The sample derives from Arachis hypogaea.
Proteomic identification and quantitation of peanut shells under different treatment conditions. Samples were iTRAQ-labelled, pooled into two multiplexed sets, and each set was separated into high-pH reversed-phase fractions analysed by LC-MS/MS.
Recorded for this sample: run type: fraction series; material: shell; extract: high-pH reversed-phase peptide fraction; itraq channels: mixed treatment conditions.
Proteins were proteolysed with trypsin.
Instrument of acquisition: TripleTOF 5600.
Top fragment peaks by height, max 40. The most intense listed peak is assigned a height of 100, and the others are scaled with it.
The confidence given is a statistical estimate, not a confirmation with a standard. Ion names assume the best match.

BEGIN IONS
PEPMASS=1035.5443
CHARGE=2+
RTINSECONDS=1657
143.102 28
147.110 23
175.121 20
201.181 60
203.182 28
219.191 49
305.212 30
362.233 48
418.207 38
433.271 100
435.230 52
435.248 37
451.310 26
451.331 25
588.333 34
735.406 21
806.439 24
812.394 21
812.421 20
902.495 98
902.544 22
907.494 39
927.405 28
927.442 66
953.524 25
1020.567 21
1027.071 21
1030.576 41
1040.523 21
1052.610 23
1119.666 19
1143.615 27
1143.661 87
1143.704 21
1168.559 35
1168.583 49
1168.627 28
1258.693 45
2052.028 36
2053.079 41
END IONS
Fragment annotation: 175.12 [y1 +R]; 435.23 [y3 +PY]; 902.50 [y8]; 1030.58 [y9 +Q]; 1143.66 [y10 +I]; 1258.69 [y11 +D]; 433.27 [b1 +[iTRAQ8plex]-Q]; 812.42 [b4 +TYD]; 927.44 [b5 +D]; 1040.52 [b6 +I]; 1168.58 [b7 +Q]; 418.21 [y3-NH3]; 305.21 [cleaved tag]
Peptide call: [iTRAQ8plex]-QTYDDIQPGSIIPYR, 99%
Modified residues: an iTRAQ 8-plex tag on the N-terminus
Formula: C86[13C]7H144N23[15N]O29
Calculated mass: 2069.0736 Da
Share of listed intensity explained: 45%
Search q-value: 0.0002
Neutral mass: 2069.074 Da
Order not shown by the fragments: T2-D4, P8-I12, P13-Y14